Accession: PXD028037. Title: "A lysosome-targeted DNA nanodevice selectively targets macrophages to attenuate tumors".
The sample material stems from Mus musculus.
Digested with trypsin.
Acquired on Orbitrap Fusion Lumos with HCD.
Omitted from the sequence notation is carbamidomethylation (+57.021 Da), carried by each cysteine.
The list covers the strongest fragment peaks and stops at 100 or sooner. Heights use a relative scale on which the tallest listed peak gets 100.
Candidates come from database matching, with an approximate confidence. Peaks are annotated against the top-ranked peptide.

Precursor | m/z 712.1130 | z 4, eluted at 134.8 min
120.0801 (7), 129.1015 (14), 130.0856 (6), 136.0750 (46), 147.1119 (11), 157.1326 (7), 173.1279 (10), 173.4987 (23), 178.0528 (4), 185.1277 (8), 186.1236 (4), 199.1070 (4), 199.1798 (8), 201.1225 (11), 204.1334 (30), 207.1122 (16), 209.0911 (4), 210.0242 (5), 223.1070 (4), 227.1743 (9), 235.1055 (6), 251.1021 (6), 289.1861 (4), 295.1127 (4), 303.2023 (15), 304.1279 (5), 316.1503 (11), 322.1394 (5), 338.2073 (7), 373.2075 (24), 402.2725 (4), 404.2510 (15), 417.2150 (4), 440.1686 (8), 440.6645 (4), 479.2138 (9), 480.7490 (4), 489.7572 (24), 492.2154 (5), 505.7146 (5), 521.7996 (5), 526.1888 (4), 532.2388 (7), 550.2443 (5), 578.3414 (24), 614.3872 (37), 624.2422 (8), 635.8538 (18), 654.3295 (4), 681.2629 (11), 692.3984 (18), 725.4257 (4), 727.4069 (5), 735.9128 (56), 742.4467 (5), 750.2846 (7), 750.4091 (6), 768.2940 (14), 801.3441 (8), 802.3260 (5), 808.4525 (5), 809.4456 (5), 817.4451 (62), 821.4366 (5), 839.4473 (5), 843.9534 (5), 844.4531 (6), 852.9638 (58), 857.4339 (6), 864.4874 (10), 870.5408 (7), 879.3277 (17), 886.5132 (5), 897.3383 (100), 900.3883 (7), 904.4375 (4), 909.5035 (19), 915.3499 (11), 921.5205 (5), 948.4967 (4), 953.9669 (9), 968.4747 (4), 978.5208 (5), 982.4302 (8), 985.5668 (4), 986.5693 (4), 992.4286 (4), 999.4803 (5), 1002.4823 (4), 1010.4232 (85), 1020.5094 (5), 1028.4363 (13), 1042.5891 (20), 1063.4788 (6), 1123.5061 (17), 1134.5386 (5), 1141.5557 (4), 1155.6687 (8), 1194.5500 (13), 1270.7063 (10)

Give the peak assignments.
897.3383 is b8-H2O, 1010.4232 is b9-H2O, 817.4451 is y15^2, 852.9638 is y16^2, 735.9128 is y14^2, 136.0750 is immonium Y, 614.3872 is y6, 204.1334 is y2, 578.3414 is y11^2, 1042.5891 is y10, 909.5035 is y17^2, 635.8538 is y12^2, 692.3984 is y13^2, 1123.5061 is b10-H2O, 404.2510 is y4, 303.2023 is y3, 129.1015 is y1-H2O, 768.2940 is b7-H2O, 1194.5500 is b11-H2O, 1028.4363 is b9, 681.2629 is b6-H2O, 316.1503 is int SID, 201.1225 is int SI, 915.3499 is b8, 147.1119 is y1, 173.1279 is int SI-CO, 1270.7063 is y12, 227.1743 is int IL, 479.2138 is int YSID, 185.1277 is int LA, 1155.6687 is y11, 624.2422 is b5-H2O, 199.1798 is int IL-CO, 870.5408 is y8, 157.1326 is int LA-CO, 844.4531 is y16-NH3^2, 130.0856 is y1-NH3, 251.1021 is int YS, 742.4467 is y7, 304.1279 is int AYS-H2O, 322.1394 is int AYS, 843.9534 is y16-H2O^2, 521.7996 is y10^2, 505.7146 is b9-H2O^2, 223.1070 is int YS-CO, 986.5693 is y9 isotope, 209.0911 is b2-H2O, 985.5668 is y9, 186.1236 is y2-H2O, 725.4257 is y7-NH3, 199.1070 is a2

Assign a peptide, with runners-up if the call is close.
EPYDHGSEILAYSIDLGDKQPLTVGK - high, 99%

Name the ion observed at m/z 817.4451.
The peak at m/z 817.4451 belongs to y15^2, i.e. the last 15 residues (YSIDLGDKQPLTVGK), charge 2+.

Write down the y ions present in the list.
y1, y2, y3, y4, y6, y7, y8, y9, y10, y11, y12, y13, y14, y15, y16 and y17.